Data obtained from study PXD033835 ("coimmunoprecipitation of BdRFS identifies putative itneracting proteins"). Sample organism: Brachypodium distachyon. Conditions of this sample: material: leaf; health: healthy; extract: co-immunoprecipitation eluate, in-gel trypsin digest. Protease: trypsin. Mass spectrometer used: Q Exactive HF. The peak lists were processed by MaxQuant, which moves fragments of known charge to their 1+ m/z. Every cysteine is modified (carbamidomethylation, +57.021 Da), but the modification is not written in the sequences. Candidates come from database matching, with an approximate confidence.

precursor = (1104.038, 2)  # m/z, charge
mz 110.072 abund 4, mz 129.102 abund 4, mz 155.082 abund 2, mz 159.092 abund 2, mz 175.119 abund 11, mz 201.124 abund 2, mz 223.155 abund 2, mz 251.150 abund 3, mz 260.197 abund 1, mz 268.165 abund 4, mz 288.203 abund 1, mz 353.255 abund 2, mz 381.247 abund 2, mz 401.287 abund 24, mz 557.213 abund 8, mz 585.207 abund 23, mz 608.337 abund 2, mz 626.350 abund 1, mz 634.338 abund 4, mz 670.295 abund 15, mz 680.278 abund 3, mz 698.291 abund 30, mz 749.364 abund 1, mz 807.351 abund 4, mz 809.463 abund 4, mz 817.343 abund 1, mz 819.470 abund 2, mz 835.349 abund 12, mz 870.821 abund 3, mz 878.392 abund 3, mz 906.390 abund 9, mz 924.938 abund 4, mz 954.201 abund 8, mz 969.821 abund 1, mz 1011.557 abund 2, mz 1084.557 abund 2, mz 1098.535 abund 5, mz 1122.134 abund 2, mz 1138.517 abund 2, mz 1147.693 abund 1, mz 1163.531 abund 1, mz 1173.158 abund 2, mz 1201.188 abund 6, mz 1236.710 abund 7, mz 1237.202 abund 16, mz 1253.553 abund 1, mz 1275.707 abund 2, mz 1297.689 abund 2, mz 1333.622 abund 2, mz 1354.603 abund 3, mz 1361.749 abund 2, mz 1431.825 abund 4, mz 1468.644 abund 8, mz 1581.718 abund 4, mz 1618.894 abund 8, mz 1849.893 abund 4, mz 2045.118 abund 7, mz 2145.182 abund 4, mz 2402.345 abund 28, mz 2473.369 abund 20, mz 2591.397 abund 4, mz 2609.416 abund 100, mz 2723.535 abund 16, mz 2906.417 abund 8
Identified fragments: 260.20 (y2 +IK), 634.34 (y5 +GWM), 749.36 (y6 +D), 878.39 (y7 +E), 1138.52 (y9 +PY), 1253.55 (y10 +S[Formyl]), 1354.60 (y11 +T), 1468.64 (y12 +N), 1581.72 (y13 +I), 924.94 (y16++ +PGL), 201.12 (b2 +LS), 626.35 (b7), 129.10 (y1-H2O), 608.34 (b7-H2O), 159.09 (W immonium)
Best candidate: LSGTPGLINTS[Formyl]PYEDGWMIK
ID confidence: 40%
Measured neutral mass: 2206.061 Da